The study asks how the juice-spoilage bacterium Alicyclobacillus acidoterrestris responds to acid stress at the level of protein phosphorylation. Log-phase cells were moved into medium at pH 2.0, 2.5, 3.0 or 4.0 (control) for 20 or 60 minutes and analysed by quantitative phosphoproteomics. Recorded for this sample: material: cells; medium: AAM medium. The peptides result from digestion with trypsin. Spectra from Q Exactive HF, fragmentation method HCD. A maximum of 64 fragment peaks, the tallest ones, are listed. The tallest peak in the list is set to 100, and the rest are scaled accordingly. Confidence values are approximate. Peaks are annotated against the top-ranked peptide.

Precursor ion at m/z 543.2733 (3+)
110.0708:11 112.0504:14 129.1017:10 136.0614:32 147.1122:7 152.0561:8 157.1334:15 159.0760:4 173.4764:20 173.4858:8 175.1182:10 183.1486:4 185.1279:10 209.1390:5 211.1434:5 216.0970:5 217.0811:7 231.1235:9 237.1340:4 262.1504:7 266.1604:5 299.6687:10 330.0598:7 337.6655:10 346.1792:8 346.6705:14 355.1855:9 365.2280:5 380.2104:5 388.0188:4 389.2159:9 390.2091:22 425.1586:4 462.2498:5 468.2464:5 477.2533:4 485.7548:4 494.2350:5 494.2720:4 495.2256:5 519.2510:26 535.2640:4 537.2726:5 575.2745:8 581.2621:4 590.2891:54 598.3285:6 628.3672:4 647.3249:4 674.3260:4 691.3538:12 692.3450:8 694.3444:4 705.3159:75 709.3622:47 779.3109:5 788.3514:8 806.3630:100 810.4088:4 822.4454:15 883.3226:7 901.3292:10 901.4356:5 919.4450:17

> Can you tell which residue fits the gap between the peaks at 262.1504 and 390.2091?
The residue matching the gap of 128.0587 is glutamine (Q), residue mass 128.0586.

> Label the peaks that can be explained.
110.0708 [imm H], 175.1182 [y1], 209.1390 [int HV-CO], 216.0970 [int SQ], 217.0811 [int ES], 237.1340 [int HV], 262.1504 [y2], 266.1604 [b2], 346.1792 [b6-H2O^2], 346.6705 [b6-NH3^2], 355.1855 [b6^2], 365.2280 [b3], 390.2091 [y3], 462.2498 [b8^2], 494.2720 [b4], 519.2510 [y4], 537.2726 [p-H2O^3], 590.2891 [y5], 691.3538 [b6-H2O], 705.3159 [y6], 709.3622 [b6], 788.3514 [y7-H2O], 806.3630 [y7], 822.4454 [b7], 901.4356 [y8-H2O], 919.4450 [y8]

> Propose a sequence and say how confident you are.
KHVESQITDAEQSR, probability 0.99

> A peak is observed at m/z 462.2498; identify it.
It is b8^2 at m/z 462.2498: the first 8 residues (KHVESQIT), charge 2+.

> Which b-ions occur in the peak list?
b2, b3, b4, b6, b7 and b8.